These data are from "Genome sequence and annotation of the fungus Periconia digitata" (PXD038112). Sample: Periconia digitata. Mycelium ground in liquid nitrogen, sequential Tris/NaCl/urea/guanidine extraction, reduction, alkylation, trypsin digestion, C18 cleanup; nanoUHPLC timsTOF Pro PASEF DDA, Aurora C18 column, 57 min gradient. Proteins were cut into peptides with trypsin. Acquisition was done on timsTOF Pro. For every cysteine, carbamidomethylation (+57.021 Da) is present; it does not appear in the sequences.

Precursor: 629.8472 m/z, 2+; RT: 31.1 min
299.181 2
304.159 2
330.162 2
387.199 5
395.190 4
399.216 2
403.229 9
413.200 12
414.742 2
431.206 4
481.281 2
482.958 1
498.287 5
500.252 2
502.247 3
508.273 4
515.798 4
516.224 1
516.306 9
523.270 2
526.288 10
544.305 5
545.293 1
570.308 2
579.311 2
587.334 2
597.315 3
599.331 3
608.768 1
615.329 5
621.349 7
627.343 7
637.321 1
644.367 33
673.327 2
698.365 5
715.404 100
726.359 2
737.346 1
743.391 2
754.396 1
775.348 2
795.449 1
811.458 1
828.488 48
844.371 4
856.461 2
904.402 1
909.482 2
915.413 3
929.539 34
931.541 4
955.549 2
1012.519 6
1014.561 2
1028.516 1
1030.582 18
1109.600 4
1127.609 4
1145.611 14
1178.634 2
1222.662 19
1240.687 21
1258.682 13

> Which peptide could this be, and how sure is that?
{"LDTTLAQIVER": "99%"}

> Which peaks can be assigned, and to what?
304.16 y2 | 330.16 b3 | 403.23 y3 | 413.20 b4-H2O | 414.74 y7²⁺ | 431.21 b4 | 515.80 y9²⁺ | 516.31 y4 | 526.29 b5-H2O | 544.31 b5 | 587.33 a6 | 597.32 b6-H2O | 615.33 b6 | 621.35 precursor-NH3²⁺ | 627.34 y5-NH3 | 644.37 y5 | 698.37 y6-NH3 | 715.40 y6 | 726.36 b7-NH3 | 743.39 b7 | 811.46 y7-NH3 | 828.49 y7 | 856.46 b8 | 929.54 y8 | 955.55 b9 | 1030.58 y9 | 1127.61 y10-H2O | 1145.61 y10

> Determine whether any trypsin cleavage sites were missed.
Zero.